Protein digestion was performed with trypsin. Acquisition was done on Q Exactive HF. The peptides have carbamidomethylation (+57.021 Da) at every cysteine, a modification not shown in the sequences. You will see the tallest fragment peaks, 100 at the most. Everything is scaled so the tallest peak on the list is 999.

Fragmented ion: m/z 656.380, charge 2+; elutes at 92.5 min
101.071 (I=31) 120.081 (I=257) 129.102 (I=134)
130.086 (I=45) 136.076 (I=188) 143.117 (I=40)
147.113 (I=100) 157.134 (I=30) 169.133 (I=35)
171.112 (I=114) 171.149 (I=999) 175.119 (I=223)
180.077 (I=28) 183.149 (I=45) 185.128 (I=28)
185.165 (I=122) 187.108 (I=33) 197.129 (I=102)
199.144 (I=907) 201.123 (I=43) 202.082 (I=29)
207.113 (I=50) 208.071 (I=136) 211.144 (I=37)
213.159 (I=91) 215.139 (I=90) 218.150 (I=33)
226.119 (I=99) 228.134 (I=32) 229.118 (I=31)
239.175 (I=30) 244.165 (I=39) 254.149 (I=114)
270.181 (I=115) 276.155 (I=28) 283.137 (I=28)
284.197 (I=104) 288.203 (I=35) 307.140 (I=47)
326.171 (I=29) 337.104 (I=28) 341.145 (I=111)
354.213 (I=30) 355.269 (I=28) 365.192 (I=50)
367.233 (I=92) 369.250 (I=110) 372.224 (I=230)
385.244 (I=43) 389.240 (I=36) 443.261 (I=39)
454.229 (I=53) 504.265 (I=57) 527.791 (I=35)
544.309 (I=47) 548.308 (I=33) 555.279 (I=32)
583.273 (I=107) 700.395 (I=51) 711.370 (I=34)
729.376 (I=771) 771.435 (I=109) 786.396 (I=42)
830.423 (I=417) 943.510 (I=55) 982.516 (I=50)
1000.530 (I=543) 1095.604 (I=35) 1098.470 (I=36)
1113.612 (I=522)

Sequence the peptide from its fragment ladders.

The precursor is at m/z 656.380, its charge is 2+, and its neutral mass is 1310.745 Da.

y series, read from the C-terminus, starting from water plus a proton (19.018):
y1 147.113: +128.095 = K
y2 276.155: +129.042 = E
y3 389.240: +113.085 = L/I
y4 504.265: +115.025 = D
y6 729.376: +225.111 = a gap consistent with P + Q
y7 830.423: +101.047 = T
y8 943.510: +113.087 = L/I
y9 1000.530: +57.020 = G
y10 1113.612: +113.082 = L/I
End of the y ladder to MH+: 198.14 = maybe V + V

b ladder from the N-terminus, baseline proton = 1.007:
b2 199.144: +198.137 = maybe V + V
b4 369.250: +170.106 = a gap consistent with A + V, or G + L/I

These steps get as far as [198.137 Da]LGLT[225.111 Da]DLEK, leaving the gaps open. Read L as L or I.

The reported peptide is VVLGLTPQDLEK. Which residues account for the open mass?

198.137 = VV (calculated 198.137)
225.111 = PQ (calculated 225.111)
Total: 1310.745 Da calculated, 1310.745 Da from the precursor.

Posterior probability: 0.99
Interpreted peaks:
mz,ion
101.07,immonium Q
129.10,y1-H2O
130.09,y1-NH3
143.12,internal-LG-CO
147.11,y1
171.11,internal-LG
171.15,a2
185.17,internal-VL-CO
197.13,internal-LT-H2O
199.14,b2
201.12,internal-DL-CO
213.16,internal-VL
215.14,internal-LT
226.12,internal-PQ
229.12,internal-DL
270.18,internal-VLG
276.16,y2
284.20,internal-LGL
341.15,internal-PQD
365.19,y6++
369.25,b4
385.24,internal-LGLT
389.24,y3
454.23,internal-PQDL
504.27,y4
548.31,y10-H2O++
583.27,internal-PQDLE
711.37,y6-H2O
729.38,y6
830.42,y7
943.51,y8
982.52,y9-H2O
1000.53,y9
1095.60,y10-H2O
1113.61,y10